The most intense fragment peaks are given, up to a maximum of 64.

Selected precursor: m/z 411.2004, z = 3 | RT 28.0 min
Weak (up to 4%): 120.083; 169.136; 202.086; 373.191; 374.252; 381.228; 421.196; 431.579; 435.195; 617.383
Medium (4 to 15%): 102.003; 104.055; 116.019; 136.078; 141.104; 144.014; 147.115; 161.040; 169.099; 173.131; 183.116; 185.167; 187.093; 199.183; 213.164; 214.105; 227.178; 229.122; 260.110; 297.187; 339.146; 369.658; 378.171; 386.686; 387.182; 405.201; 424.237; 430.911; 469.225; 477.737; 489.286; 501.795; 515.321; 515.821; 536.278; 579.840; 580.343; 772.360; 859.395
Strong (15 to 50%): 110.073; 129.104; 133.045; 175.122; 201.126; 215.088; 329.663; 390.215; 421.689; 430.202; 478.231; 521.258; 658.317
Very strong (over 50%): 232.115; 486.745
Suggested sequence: C(+57.02)VLSNHMSQR - secure
PTMs: carbamidomethylation on C1; Formula: C48H82N18O16S2; Precursor error: +15.9 ppm; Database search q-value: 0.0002; Observed mass: 1230.579 Da
Peaks accounted for: imm. M 104.055 | imm. H 110.073 | a1 133.045 | internal LS-CO 173.131 | y1 175.122 | internal LS-H2O 183.116 | internal VL-CO 185.167 | internal LS 201.126 | internal SN 202.086 | internal VL 213.164 | a2 232.115 | b2 260.110 | y5²⁺ 329.663 | internal SNH 339.146 | y6-NH3²⁺ 378.171 | y6²⁺ 386.686 | y3 390.215 | y7-H2O²⁺ 421.196 | b7²⁺ 421.689 | y7²⁺ 430.202 | y8-H2O²⁺ 477.737 | y8-NH3²⁺ 478.231 | y8²⁺ 486.745 | y4 521.258 | y9²⁺ 536.278 | y5 658.317 | y6 772.360 | y7 859.395

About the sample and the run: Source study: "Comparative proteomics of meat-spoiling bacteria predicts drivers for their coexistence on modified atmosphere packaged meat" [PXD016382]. Sample conditions: material: bacterial cells; medium: meat simulation medium; time: exponential growth phase. The digestion used trypsin. Mass spectrometer Q Exactive HF-X, fragmentation HCD.